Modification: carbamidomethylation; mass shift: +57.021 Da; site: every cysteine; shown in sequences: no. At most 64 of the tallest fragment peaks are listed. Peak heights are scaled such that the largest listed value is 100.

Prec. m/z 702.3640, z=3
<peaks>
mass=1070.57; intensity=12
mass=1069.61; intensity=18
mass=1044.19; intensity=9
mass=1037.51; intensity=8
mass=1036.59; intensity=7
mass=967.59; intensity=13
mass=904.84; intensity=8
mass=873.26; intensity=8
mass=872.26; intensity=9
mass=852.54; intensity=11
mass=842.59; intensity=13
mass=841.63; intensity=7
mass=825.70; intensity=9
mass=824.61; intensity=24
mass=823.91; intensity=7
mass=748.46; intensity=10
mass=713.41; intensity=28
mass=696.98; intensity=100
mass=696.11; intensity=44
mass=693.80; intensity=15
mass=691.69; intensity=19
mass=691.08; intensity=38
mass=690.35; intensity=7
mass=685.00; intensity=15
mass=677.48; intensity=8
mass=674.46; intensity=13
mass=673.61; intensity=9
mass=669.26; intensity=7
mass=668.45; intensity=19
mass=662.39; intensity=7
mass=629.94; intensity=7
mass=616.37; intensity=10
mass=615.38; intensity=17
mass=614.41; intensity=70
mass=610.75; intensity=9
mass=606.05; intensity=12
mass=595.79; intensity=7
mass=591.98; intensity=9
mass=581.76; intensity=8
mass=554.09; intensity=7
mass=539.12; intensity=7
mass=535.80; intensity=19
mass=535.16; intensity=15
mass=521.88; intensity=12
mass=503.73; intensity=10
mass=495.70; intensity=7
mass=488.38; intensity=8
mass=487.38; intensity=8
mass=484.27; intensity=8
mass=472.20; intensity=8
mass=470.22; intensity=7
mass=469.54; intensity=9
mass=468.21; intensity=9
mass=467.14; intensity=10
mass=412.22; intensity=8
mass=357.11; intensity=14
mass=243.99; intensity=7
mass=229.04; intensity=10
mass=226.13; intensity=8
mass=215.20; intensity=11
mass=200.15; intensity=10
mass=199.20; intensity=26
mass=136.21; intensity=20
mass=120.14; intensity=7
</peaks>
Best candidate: LIEQFGYANPMQVPQIEK (90%)
Modified residues: none
Monoisotopic mass: 2104.0663 Da
Source protein: Large ribosomal subunit protein uL5 (rplE, A0A1S1P4W9)
Protein positions: 25-42
Residues whose order the peaks leave open: L1-Q4, F5-N9, P10-M11, P14-K18
Annotated peaks:
120.14 F immonium
136.21 Y immonium
199.20 a2
484.27 b4
535.16 y9²⁺
614.41 y5
615.38 y5 isotope
696.98 b12²⁺
713.41 y6
841.63 y7
1036.59 b9
1069.61 y9
1070.57 y9 isotope

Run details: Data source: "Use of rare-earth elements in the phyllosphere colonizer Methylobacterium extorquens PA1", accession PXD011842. The sample comes from Methylorubrum extorquens PA1. Sample details: strain: PA1; material: bacterial cells; setting: in planta (Arabidopsis thaliana phyllosphere). Digestion was done with trypsin. Instrument: Orbitrap Fusion (fragmentation by HCD). Fragment masses are of low resolution, good to about 0.5 m/z.